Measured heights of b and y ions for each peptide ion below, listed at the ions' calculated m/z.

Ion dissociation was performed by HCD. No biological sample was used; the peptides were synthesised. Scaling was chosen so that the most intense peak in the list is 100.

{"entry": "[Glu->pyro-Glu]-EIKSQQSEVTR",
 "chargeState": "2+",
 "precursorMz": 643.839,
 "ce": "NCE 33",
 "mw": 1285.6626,
 "peaks": [[175.119, 17, "y1"], [225.123, 2, "b2"], [276.167, 16, "y2"], [353.218, 8, "b3"], [375.235, 18, "y3"], [440.250, 26, "b4"], [504.278, 13, "y4"], [531.781, 51, "y9 2+"], [568.309, 10, "b5"], [591.310, 51, "y5"], [696.367, 4, "b6"], [719.368, 49, "y6"], [847.427, 42, "y7"], [912.442, 2, "b8"], [934.459, 100, "y8"], [1011.511, 1, "b9"], [1062.554, 4, "y9"]]}

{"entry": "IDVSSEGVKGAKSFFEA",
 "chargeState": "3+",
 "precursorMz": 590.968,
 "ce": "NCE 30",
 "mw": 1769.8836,
 "peaks": [[219.098, 5, "y2"], [229.118, 82, "b2"], [328.187, 5, "b3"], [366.166, 10, "y3"], [415.219, 2, "b4"], [492.761, 2, "y9 2+"], [513.234, 2, "y4"], [570.806, 6, "y11 2+"], [600.266, 2, "y5"], [635.327, 4, "y12 2+"], [678.843, 17, "y13 2+"], [722.359, 62, "y14 2+"], [728.361, 6, "y6"], [771.894, 86, "y15 2+"], [799.398, 2, "y7"], [829.407, 100, "y16 2+"], [856.420, 13, "y8"], [984.515, 10, "y9"], [1140.605, 5, "y11"], [1269.647, 2, "y12"], [1356.679, 2, "y13"]]}

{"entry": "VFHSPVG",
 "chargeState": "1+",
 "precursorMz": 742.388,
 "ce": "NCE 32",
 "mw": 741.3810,
 "peaks": [[175.108, 3, "y2"], [272.160, 23, "y3"], [359.193, 13, "y4"], [384.203, 100, "b3"], [471.235, 67, "b4"], [496.251, 16, "y5"], [568.288, 4, "b5"], [643.320, 5, "y6"]]}

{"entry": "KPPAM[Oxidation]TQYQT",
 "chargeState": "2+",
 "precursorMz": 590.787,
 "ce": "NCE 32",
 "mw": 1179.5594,
 "peaks": [[120.066, 17, "y1"], [226.155, 16, "b2"], [248.124, 15, "y2"], [385.697, 24, "b7 2+"], [394.245, 6, "b4"], [411.187, 3, "y3"], [467.229, 22, "b8 2+"], [531.258, 7, "b9 2+"], [541.280, 22, "b5"], [770.387, 100, "b7"], [933.450, 74, "b8"], [1061.508, 13, "b9"]]}

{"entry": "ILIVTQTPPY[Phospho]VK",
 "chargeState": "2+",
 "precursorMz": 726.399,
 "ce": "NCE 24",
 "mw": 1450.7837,
 "peaks": [[147.113, 4, "y1"], [227.175, 49, "b2"], [246.181, 5, "y2"], [340.259, 42, "b3"], [439.328, 18, "b4"], [489.211, 1, "y3"], [507.239, 6, "y8 2+"], [540.376, 9, "b5"], [556.773, 4, "y9 2+"], [586.264, 5, "y4"], [613.315, 19, "y10 2+"], [668.434, 11, "b6"], [669.857, 3, "y11 2+"], [683.316, 100, "y5"], [769.482, 23, "b7"], [784.364, 45, "y6"], [912.423, 4, "y7"], [1013.470, 64, "y8"], [1112.539, 40, "y9"], [1206.617, 1, "b10"], [1225.623, 20, "y10"], [1305.685, 1, "b11"]]}

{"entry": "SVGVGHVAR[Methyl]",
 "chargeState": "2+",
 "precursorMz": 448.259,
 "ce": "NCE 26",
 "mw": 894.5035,
 "peaks": [[187.108, 26, "b2"], [189.135, 4, "y1"], [244.129, 28, "b3"], [248.653, 7, "y4 2+"], [260.172, 6, "y2"], [277.164, 19, "y5 2+"], [326.698, 12, "y6 2+"], [343.198, 4, "b4"], [355.209, 100, "y7 2+"], [359.240, 10, "y3"], [404.743, 14, "y8 2+"], [496.299, 12, "y4"], [537.278, 2, "b6"], [553.320, 60, "y5"], [636.346, 1, "b7"], [652.389, 6, "y6"], [709.410, 68, "y7"]]}

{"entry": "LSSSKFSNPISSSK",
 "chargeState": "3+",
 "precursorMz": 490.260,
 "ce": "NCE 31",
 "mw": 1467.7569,
 "peaks": [[147.113, 38, "y1"], [161.092, 3, "y3 2+"], [201.123, 36, "b2"], [234.145, 19, "y2"], [309.676, 34, "y6 2+"], [321.177, 15, "y3"], [408.209, 62, "y4"], [426.217, 3, "b8 2+"], [474.743, 3, "b9 2+"], [503.282, 2, "b5"], [521.293, 14, "y5"], [547.796, 18, "y10 2+"], [591.312, 15, "y11 2+"], [618.346, 71, "y6"], [634.828, 48, "y12 2+"], [661.833, 2, "b13 2+"], [678.344, 100, "y13 2+"], [732.389, 9, "y7"], [737.383, 6, "b7"], [819.421, 27, "y8"], [851.426, 22, "b8"], [948.479, 6, "b9"], [966.489, 45, "y9"], [1094.584, 3, "y10"], [1181.616, 2, "y11"]]}

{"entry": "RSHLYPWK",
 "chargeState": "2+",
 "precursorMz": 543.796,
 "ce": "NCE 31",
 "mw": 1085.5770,
 "peaks": [[147.113, 21, "y1"], [247.645, 3, "b4 2+"], [329.177, 21, "b5 2+"], [333.192, 15, "y2"], [377.703, 11, "b6 2+"], [381.199, 9, "b3"], [430.245, 52, "y3"], [470.743, 3, "b7 2+"], [494.283, 22, "b4"], [593.308, 8, "y4"], [657.347, 100, "b5"], [754.399, 4, "b6"], [940.479, 19, "b7"]]}

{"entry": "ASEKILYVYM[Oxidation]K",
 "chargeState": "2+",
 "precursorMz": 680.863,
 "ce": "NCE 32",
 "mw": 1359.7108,
 "peaks": [[147.113, 54, "y1"], [159.076, 19, "b2"], [288.119, 17, "b3"], [294.148, 62, "y2"], [416.214, 40, "b4"], [457.212, 100, "y3"], [529.298, 98, "b5"], [537.307, 15, "y8 2+"], [556.280, 40, "y4"], [642.382, 33, "b6"], [719.343, 67, "y5"], [805.445, 38, "b7"], [832.427, 96, "y6"], [904.514, 48, "b8"], [945.511, 60, "y7"], [1067.577, 23, "b9"]]}

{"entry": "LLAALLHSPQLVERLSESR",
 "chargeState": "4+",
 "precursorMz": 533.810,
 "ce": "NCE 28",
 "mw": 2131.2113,
 "peaks": [[227.175, 12, "b2"], [262.151, 3, "y2"], [298.213, 2, "b3"], [369.250, 2, "b4"], [513.274, 7, "y13 3+"], [550.969, 5, "y14 3+"], [588.664, 8, "y15 3+"], [612.343, 14, "y16 3+"], [636.022, 100, "y17 3+"], [657.362, 8, "y11 2+"], [673.716, 22, "y18 3+"], [700.878, 14, "y12 2+"], [769.408, 17, "y13 2+"], [825.950, 4, "y14 2+"], [882.492, 2, "y15 2+"]]}